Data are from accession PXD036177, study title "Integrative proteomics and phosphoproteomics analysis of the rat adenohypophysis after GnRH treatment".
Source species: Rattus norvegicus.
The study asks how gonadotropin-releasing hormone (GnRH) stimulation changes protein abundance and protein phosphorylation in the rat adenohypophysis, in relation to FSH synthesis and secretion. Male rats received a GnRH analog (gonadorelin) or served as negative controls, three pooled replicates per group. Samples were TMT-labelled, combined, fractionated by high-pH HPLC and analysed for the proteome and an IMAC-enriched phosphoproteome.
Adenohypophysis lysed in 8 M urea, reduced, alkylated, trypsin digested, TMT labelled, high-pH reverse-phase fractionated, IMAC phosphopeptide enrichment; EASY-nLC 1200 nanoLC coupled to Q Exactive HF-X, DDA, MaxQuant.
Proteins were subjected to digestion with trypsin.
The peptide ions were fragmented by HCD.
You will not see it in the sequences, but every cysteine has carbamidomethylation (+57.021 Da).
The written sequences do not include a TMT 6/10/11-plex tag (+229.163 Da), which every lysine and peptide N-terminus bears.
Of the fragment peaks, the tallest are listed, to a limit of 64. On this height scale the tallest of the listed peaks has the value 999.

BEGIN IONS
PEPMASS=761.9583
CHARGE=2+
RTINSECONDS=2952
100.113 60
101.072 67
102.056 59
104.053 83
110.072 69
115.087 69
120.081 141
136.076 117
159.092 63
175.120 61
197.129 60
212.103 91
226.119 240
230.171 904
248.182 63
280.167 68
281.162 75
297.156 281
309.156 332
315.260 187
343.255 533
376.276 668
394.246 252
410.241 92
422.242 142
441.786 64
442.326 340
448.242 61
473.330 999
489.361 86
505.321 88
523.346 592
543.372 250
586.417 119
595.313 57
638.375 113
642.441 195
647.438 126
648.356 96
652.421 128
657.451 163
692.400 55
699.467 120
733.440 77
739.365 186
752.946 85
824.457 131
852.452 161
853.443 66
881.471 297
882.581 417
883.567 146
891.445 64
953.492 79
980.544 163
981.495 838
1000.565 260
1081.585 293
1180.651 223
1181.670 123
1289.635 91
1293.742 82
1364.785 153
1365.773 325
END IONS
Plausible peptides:
1. LVTVGWDFK	very high
Theoretical neutral mass: 1521.8961 Da; Precursor error: +3.9 ppm; Backbone bonds with an ion: 8 of 8; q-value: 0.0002; Precursor neutral mass: 1521.902 Da; Order not fixed by the main ion series: none
Annotated peaks: [(376.276, "y1"), (523.346, "y2"), (638.375, "y3"), (824.457, "y4"), (881.471, "y5"), (980.544, "y6"), (1081.585, "y7"), (1180.651, "y8"), (343.255, "b1"), (442.326, "b2"), (543.372, "b3"), (642.441, "b4"), (699.467, "b5"), (1000.565, "b7"), (315.260, "a1"), (752.946, "parent-H2O++"), (120.081, "immonium F"), (159.092, "immonium W"), (230.171, "tag ion")]
Apparently also in the isolation window: SMFGSLEPPNIPQALPK [z=3] - b2 448.242, y2 473.330, y3 586.417, b3 595.313, y4 657.451, b5 739.365, b6 852.452, b7 981.495, b10 1289.635